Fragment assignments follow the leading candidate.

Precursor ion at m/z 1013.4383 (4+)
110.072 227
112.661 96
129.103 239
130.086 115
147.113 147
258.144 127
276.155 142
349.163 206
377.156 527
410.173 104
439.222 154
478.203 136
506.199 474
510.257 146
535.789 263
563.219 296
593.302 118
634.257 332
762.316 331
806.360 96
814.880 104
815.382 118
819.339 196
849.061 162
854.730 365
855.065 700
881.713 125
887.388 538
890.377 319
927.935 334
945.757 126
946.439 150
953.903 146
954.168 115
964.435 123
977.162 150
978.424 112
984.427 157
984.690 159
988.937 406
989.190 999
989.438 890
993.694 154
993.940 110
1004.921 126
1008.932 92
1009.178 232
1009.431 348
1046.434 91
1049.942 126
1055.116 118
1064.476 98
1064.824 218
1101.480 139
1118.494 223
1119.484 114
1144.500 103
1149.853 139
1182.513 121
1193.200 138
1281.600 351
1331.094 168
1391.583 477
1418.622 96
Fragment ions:
  110.072 imm H
  129.103 y1-H2O
  130.086 y1-NH3
  147.113 y1
  258.144 y2-H2O
  276.155 y2
  349.163 a3
  377.156 b3
  410.173 b8 2+
  439.222 y3
  478.203 a4
  506.199 b4
  510.257 y4
  535.789 y9 2+
  563.219 b5
  593.302 y10 2+
  634.257 b6
  762.316 b7
  814.880 y14 2+
  815.382 y14 2+ M+1
  819.339 b8
  887.388 y22 3+
  890.377 b9
  927.935 y16 2+
  978.424 y25 3+
  988.937 p-H3PO4 4+
  989.190 p-H3PO4 4+ M+1
  989.438 p-H3PO4 4+ M+2
  1008.932 p-H2O 4+
  1009.178 p-NH3 4+
  1009.431 p-NH3 4+ M+1
  1046.434 b28 3+
  1049.942 b20-H3PO4 2+
  1118.494 b11
  1182.513 y32 3+
  1281.600 y22-H3PO4 2+
  1391.583 b14
Possible peptides:
1) [Gln->pyro-Glu]-QQHEGAQGALDSGEPPQC[Carbamidomethyl]RS[Phospho]PEGEQEDRPGLHAYEK	confident
Chemical formula: C164H249N52O65PS
Precursor error: +0.1 ppm
Organism: Homo sapiens
Order taken from the database: Q1-H3, L10-D11, S12-E14, P15-S20, P21-E22, G23-E26, P29-H32

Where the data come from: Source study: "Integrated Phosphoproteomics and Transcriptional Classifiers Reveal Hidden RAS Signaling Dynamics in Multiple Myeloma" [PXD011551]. The sample originates from Homo sapiens. Sample details: health: multiple myeloma; strain: AMO-1; extract: phosphopeptide enrichment (Fe3+-IMAC). Proteolytic enzyme: trypsin. Fragmentation: HCD; instrument: Q Exactive Plus.